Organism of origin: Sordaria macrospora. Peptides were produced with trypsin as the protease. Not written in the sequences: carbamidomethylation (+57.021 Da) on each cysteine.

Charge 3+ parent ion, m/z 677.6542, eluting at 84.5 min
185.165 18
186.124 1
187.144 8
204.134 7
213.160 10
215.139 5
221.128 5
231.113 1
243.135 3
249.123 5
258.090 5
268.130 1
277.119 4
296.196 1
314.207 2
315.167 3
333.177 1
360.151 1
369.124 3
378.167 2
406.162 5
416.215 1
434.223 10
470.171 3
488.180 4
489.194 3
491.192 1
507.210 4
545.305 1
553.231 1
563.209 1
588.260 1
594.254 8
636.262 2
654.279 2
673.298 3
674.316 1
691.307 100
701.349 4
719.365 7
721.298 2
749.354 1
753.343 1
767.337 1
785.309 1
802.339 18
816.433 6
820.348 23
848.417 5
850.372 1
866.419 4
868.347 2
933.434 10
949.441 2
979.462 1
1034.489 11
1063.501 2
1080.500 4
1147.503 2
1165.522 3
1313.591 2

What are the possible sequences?
VLTFEEFMTIEPCTEGK [0.99]

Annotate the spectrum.
185.165 = a2; 186.124 = y2-H2O; 187.144 = int(LT-CO); 204.134 = y2; 213.160 = b2; 215.139 = int(LT); 221.128 = int(TF-CO); 231.113 = int(TF-H2O); 243.135 = int(IE); 249.123 = int(TF); 258.090 = int(PC); 277.119 = int(FE); 296.196 = b3-H2O; 314.207 = b3; 315.167 = y3-H2O; 333.177 = y3; 378.167 = int(TFE); 406.162 = int(FEE); 416.215 = y4-H2O; 434.223 = y4; 488.180 = int(EPCT); 507.210 = int(TFEE); 553.231 = int(FEEF); 594.254 = y5; 673.298 = y6-H2O; 691.307 = y6; 701.349 = b6-H2O; 719.365 = b6; 802.339 = y7-H2O; 820.348 = y7; 848.417 = b7-H2O; 850.372 = y14-H2O(2+); 933.434 = y8; 979.462 = b8-H2O; 1034.489 = y9; 1080.500 = b9-H2O; 1147.503 = y10-H2O; 1165.522 = y10